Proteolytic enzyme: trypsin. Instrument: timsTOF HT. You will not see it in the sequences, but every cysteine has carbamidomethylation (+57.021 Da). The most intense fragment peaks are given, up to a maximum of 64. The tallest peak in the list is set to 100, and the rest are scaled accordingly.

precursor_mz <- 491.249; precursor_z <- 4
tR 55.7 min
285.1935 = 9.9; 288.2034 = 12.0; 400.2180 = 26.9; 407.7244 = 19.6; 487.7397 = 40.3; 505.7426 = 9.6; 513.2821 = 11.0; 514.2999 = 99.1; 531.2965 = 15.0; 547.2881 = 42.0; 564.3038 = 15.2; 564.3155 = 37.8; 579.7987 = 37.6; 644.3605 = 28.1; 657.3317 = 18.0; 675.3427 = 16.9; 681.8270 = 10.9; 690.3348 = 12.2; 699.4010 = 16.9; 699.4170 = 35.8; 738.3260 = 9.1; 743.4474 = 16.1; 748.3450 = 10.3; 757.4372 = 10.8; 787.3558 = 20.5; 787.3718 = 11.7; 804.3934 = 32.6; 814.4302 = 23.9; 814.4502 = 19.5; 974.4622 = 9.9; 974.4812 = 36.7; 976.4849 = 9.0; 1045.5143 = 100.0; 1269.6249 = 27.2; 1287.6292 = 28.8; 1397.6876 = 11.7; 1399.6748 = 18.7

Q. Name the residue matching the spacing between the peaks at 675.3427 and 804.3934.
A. Between the peaks lies a gap of 129.0507, matching glutamate (E), for which the residue mass is 129.0426.

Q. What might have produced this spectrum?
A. KGVDFQEIACDGKPELR (firm, 99%)

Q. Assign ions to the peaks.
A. 1045.5143 y9; 514.2999 y4; 547.2881 b5; 487.7397 y8^2+; 579.7987 y10^2+; 974.4812 y8; 699.4170 y6; 804.3934 b7; 1287.6292 y11; 1269.6249 y11-H2O; 400.2180 b4; 787.3558 b7-NH3; 407.7244 y7^2+; 814.4502 y7; 657.3317 b6-H2O; 675.3427 b6; 288.2034 y2; 1397.6876 y12-H2O; 285.1935 b3

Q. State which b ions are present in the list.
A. b3, b4, b5, b6 and b7.

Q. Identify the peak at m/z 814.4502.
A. Ion: y7. m/z: 814.4502. Corresponds to the last 7 residues (DGKPELR), charge 1+.